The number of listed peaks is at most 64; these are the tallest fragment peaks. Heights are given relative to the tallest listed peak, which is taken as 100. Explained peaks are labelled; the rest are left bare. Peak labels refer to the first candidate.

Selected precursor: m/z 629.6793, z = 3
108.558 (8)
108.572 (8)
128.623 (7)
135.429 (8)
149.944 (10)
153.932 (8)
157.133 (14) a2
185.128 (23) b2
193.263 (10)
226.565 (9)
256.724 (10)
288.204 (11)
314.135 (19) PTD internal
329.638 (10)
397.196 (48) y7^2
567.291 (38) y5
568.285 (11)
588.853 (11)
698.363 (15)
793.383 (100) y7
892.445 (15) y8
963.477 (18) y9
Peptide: ALIPTDLSIAVPEGTYAR
Certainty: 0.90
Lower-ranked matches: none
PTMs: none
Formula: C85H139N21O27
Error: +0.6 ppm
Matched intensity: 67%

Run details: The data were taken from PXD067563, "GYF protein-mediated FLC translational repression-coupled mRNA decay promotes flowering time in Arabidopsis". organism=Arabidopsis thaliana. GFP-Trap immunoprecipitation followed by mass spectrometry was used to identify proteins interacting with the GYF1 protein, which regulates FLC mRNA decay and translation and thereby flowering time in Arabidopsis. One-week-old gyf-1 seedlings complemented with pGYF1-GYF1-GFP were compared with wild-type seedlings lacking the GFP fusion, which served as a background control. Recorded for this sample: material: seedlings; time: 1 week old; genotype: gyf-1 complemented with pGYF1-GYF1-GFP; treatment: GFP-Trap pull-down; extract: GFP-Trap immunoprecipitate, on-bead digest. The digesting enzyme was trypsin. Instrument used: Orbitrap Eclipse. Fragmentation used: HCD.